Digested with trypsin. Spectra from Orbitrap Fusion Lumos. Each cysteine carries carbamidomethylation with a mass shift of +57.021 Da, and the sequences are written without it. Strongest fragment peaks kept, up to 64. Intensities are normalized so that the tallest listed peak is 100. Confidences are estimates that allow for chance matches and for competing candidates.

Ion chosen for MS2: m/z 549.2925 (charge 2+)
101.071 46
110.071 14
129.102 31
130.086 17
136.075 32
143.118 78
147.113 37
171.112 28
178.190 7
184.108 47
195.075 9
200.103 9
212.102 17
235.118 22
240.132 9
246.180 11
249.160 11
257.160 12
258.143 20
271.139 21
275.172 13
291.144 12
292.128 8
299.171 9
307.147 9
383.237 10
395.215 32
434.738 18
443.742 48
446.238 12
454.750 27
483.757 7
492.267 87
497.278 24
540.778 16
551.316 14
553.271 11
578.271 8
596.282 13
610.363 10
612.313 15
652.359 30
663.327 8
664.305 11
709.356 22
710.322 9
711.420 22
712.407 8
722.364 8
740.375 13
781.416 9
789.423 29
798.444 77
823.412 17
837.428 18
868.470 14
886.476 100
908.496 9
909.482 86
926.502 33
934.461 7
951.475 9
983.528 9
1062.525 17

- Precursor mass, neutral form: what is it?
  Mass (neutral) 1096.570 Da, computed as (m/z − 1.00728) × 2.

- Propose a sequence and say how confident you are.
  NPPHTYIQK
Chance of being right: 0.99

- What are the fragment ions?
  y7 at 886.476 | y8^2 at 492.267 | y7^2 at 443.742 | a2 at 184.108 | imm. Q at 101.071 | y1 at 147.113 | y6^2 at 395.215 | imm. Y at 136.075 | y1-H2O at 129.102 | y5 at 652.359 | y6 at 789.423 | int. PH at 235.118 | y2-NH3 at 258.143 | y7-H2O^2 at 434.738 | b7 at 823.412 | b2 at 212.102 | y1-NH3 at 130.086 | precursor-NH3^2 at 540.778 | int. PHTYI at 612.313 | imm. H at 110.071 | y4 at 551.316 | y7-H2O at 868.470 | y2 at 275.172 | int. PPHTY at 596.282 | int. PHTYIQ at 740.375 | b3-H2O at 291.144 | y2-H2O at 257.160 | b6 at 710.322 | y8 at 983.528 | b2-NH3 at 195.075 | b8 at 951.475 | b3-NH3 at 292.128 | y8-NH3^2 at 483.757

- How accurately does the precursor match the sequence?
  The theoretical value, m/z 549.2905, yields a relative error of +3.6 ppm.

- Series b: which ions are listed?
  b2, b6, b7 and b8.

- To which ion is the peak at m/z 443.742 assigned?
  m/z 443.742 corresponds to y7^2, i.e. the last 7 residues (PHTYIQK), charge 2+.

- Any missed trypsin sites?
  The peptide contains none.